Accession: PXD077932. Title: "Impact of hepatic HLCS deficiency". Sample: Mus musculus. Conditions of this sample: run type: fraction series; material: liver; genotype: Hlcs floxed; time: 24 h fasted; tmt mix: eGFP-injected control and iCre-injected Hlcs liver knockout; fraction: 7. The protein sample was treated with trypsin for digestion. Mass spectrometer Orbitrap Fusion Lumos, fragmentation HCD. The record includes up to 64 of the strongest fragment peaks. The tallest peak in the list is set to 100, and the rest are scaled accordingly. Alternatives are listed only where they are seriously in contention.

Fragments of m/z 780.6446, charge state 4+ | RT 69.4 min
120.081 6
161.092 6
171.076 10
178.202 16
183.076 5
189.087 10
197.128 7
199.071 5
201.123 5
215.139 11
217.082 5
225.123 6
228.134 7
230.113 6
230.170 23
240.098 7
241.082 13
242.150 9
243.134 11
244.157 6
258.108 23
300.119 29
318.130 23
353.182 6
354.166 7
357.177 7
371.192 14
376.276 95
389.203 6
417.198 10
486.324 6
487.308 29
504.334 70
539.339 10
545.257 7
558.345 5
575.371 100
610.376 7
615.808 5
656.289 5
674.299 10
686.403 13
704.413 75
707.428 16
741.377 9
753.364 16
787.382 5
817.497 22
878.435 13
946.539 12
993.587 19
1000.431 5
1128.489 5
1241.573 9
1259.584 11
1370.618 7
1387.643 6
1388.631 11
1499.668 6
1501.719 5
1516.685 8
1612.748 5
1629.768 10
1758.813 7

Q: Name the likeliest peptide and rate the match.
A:
* TSEVQELQNDLDRETSSLQELEAQK[TMT6plex] (prob. 0.99)

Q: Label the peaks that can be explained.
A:
  376.28 y1+
  504.33 y2+
  575.37 y3+
  704.41 y4+
  817.50 y5+
  946.54 y6+
  189.09 b2+
  318.13 b3+
  417.20 b4+
  545.26 b5+
  674.30 b6+
  787.38 b7+
  1758.81 b15+
  486.32 y2-H2O+
  487.31 y2-NH3+
  244.16 y2-NH3++
  558.35 y3-NH3+
  686.40 y4-H2O+
  171.08 b2-H2O+
  300.12 b3-H2O+
  656.29 b6-H2O+
  161.09 a2+
  389.20 a4+
  199.07 internal SE-H2O
  201.12 internal SL
  215.14 internal EL-CO
  217.08 internal SE
  225.12 internal EL-H2O
  228.13 internal VQ
  230.11 internal QE-CO
  240.10 internal QE-H2O
  242.15 internal LQ
  243.13 internal EL
  258.11 internal QE
  353.18 internal QEL-H2O
  357.18 internal EVQ
  371.19 internal QEL
  230.17 cleaved tag

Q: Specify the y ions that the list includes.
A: y1, y2, y3, y4, y5 and y6.